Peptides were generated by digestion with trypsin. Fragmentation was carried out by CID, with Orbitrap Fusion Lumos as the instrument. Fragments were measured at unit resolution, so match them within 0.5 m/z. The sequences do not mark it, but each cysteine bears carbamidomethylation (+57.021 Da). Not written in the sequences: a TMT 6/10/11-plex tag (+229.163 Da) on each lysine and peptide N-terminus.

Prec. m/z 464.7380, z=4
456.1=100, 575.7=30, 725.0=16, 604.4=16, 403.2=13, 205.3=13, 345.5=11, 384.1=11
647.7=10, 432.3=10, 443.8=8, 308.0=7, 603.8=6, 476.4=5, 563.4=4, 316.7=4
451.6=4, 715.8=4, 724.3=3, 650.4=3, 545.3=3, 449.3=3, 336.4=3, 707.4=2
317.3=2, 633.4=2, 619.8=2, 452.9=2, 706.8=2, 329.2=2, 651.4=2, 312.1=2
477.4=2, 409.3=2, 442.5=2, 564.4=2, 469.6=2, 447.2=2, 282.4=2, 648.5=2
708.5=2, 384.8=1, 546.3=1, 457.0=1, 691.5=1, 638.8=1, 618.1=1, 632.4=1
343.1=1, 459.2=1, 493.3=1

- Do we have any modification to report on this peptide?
  None.

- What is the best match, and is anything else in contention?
  VFSSGPDIHYDPHR [99%]

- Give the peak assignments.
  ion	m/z
y3^2	205.3
b1	329.2
y9^3	384.1
y10^3	403.2
y11^3	432.3
b2	476.4
b2 13C	477.4
b3-H2O	545.3
b3-H2O 13C	546.3
b3	563.4
b3 13C	564.4
y9^2	575.7
y10^2	603.8
y11^2	647.7
b4	650.4
b5	707.4
b11^2	724.3